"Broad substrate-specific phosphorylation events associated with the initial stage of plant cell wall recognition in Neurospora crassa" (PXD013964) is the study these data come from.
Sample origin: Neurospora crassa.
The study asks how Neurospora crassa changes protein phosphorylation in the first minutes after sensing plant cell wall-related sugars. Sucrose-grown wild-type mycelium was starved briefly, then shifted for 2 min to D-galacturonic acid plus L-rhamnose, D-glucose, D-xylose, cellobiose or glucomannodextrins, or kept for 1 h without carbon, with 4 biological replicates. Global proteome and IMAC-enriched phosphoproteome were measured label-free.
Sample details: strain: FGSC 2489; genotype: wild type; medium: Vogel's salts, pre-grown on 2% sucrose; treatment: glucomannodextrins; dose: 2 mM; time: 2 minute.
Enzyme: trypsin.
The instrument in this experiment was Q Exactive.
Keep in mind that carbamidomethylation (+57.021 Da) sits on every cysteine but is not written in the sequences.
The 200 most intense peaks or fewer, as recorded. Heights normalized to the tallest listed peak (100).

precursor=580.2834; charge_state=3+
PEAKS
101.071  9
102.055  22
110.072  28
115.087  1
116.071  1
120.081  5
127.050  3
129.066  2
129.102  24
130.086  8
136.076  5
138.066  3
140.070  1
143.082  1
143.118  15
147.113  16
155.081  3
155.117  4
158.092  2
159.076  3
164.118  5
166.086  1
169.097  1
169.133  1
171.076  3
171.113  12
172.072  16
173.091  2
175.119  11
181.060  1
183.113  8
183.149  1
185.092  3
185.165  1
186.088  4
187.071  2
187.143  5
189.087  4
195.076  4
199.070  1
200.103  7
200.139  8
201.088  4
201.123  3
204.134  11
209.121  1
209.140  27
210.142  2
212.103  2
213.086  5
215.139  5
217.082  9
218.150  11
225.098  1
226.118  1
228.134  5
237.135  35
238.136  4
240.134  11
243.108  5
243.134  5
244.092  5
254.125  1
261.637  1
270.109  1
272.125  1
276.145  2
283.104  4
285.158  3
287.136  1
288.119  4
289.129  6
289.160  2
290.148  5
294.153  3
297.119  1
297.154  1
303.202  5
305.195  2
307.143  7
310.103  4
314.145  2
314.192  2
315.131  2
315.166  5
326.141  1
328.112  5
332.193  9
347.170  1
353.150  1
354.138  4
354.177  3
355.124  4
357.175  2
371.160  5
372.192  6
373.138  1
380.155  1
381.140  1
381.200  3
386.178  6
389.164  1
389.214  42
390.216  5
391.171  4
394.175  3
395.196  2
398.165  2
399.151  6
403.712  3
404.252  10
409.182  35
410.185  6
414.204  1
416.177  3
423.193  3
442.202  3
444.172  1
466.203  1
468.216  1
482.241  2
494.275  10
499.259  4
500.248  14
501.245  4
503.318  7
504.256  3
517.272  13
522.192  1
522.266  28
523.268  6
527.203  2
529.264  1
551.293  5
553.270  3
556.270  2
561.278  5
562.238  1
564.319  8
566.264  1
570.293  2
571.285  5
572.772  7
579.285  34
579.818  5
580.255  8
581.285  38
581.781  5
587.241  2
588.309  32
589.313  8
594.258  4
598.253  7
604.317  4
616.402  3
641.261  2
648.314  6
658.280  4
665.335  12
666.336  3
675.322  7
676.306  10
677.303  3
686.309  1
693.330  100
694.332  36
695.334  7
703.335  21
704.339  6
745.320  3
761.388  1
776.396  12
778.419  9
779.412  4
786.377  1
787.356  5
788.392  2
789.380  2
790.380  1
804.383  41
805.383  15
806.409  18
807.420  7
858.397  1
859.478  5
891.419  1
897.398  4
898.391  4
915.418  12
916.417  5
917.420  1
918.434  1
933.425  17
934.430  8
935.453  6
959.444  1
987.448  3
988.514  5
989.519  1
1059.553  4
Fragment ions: 101.071 imm. Q, 102.055 imm. E, 110.072 imm. H, 129.102 y1-H2O, 130.086 y1-NH3, 143.118 internal LG-CO, 147.113 y1, 158.092 internal QG-CO, 159.076 internal DA-CO, 171.113 internal LG, 172.072 internal GN, 186.088 internal QG, 187.071 internal DA, 189.087 internal TD-CO, 199.070 internal TD-H2O, 200.103 internal AQ, 200.139 y2-H2O, 201.123 y2-NH3, 209.140 a2, 210.142 a2+i, 215.139 internal IE-CO, 217.082 internal TD, 218.150 y2, 228.134 internal NI, 237.135 b2, 238.136 b2+i, 243.108 internal GNA, 243.134 internal IE, 261.637 b5(2+), 270.109 internal TDA-H2O, 272.125 internal VGD, 276.145 b3-H2O, 288.119 internal TDA, 290.148 b6(2+), 294.153 b3, 315.131 internal DAQ, 315.166 y3-NH3, 332.193 y3, 347.170 b7(2+), 357.175 internal NIE, 372.192 y4-NH3, 389.214 y4, 390.216 y4+i, 391.171 b4-H2O, 395.196 b8-NH3(2+), 403.712 b8(2+), 409.182 b4, 410.185 b4+i, 416.177 internal TDAQ, 494.275 a5, 500.248 y5-NH3, 504.256 b5-H2O, 517.272 y5, 522.266 b5, 523.268 b5+i, 561.278 b6-H2O, 571.285 y6-NH3, 588.309 y6, 589.313 y6+i, 665.335 a7, 666.336 a7+i, 675.322 b7-H2O, 676.306 b7-NH3, 677.303 b7-NH3+i, 686.309 y7-NH3, 693.330 b7, 694.332 b7+i, 695.334 b7+2i, 703.335 y7, 704.339 y7+i, 778.419 a8, 786.377 y8-H2O, 787.356 y8-NH3, 789.380 b8-NH3, 790.380 b8-NH3+i, 804.383 y8, 805.383 y8+i, 806.409 b8, 915.418 y9-H2O, 916.417 y9-H2O+i, 917.420 y9-H2O+2i, 933.425 y9, 934.430 y9+i, 935.453 b9
Rank 1: HVGDLGNIETDAQGNAK, 0.99
Mass error: +0.1 ppm; Matched intensity: 66%; Species: Neurospora crassa; Neutral mass: 1737.828 Da; Order not shown by the fragments: H1-V2